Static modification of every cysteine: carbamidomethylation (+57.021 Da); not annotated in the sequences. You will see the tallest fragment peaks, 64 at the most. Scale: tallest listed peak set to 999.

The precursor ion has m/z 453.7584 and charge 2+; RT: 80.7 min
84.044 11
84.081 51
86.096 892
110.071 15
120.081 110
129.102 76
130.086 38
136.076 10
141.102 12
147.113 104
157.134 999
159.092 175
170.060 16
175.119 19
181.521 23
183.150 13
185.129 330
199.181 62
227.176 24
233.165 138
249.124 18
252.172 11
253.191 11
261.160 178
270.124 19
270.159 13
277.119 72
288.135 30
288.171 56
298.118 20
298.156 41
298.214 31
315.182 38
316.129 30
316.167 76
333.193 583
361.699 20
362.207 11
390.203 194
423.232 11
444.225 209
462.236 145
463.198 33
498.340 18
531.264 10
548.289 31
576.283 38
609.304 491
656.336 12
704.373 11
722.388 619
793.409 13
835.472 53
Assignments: {"147.11": "y1", "333.19": "y2", "462.24": "y3", "609.30": "y4", "722.39": "y5", "361.70": "y5²⁺", "835.47": "y6", "185.13": "b2", "298.21": "b3", "129.10": "y1-H2O", "130.09": "y1-NH3", "315.18": "y2-H2O", "316.17": "y2-NH3", "444.23": "y3-H2O", "704.37": "y5-H2O", "157.13": "a2", "199.18": "int LL-CO", "227.18": "int LL", "233.17": "int LF-CO", "249.12": "int FE-CO", "261.16": "int LF", "277.12": "int FE", "288.14": "int EW-CO", "298.12": "int EW-H2O", "316.13": "int EW", "390.20": "int LFE", "463.20": "int FEW", "576.28": "int LFEW", "84.04": "Imm-E-H2O", "84.08": "Imm-K-NH3", "86.10": "Imm-L/I", "120.08": "Imm-F", "159.09": "Imm-W"}
Leading candidate: ALLFEWK
Conf.: almost certain, 99%
Other candidates: none in contention
PTMs: none | Molecular formula: C46H67N9O10 | Mass error: +1.3 ppm | Intensity explained: 94% | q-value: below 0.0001 | Protein match: Guanylate-binding protein, N-terminal domain-containing protein (TGME49_304990, A0A125YQM6) | Species: Toxoplasma gondii | Measured neutral mass: 905.502 Da

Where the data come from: Biological source: Toxoplasma gondii ME49. Sample conditions: strain: ME49; extract: in-gel tryptic digest. Protein digestion was performed with trypsin. Acquisition was done on Orbitrap Eclipse.